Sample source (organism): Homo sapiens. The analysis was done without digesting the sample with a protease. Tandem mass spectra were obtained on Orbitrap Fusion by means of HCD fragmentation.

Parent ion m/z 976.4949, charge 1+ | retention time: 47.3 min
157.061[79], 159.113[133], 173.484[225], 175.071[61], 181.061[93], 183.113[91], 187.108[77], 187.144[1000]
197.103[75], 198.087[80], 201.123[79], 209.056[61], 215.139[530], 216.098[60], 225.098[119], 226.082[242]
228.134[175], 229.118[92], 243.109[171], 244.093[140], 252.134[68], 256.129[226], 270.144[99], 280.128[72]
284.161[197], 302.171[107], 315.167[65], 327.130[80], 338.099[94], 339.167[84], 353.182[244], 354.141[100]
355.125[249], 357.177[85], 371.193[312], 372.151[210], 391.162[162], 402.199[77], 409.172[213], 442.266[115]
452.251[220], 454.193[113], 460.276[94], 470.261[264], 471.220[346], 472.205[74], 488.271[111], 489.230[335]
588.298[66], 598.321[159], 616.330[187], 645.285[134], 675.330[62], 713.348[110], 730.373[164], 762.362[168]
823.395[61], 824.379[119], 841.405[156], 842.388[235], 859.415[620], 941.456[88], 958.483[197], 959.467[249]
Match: TLSSVQNEV, 99%
PTMs: none | Calculated monoisotopic mass: 975.4873 Da | Intensity explained: 69% | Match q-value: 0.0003 | Protein: Nucleoprotein TPR (TPR, P12270) | Location: 1039-1047 | Organism: Homo sapiens | Measured neutral mass: 975.488 Da
Assigned peaks: 489.230 y4, 588.298 y5, 675.330 y6, 762.362 y7, 215.139 b2, 302.171 b3, 488.271 b5, 616.330 b6, 730.373 b7, 859.415 b8, 229.118 y2-H2O, 471.220 y4-H2O, 472.205 y4-NH3, 371.193 b4-H2O, 470.261 b5-H2O, 598.321 b6-H2O, 713.348 b7-NH3, 841.405 b8-H2O, 842.388 b8-NH3, 187.144 a2, 460.276 a5, 958.483 parent-H2O, 959.467 parent-NH3, 157.061 int(SS-H2O), 159.113 int(SV-CO), 175.071 int(SS), 183.113 int(LS-H2O), 187.108 int(SV), 201.123 int(LS), 216.098 int(NE-CO), 226.082 int(NE-H2O), 228.134 int(VQ), 243.109 int(QN), 244.093 int(NE), 315.167 int(SVQ), 354.141 int(QNE-H2O), 372.151 int(QNE), 402.199 int(SSVQ)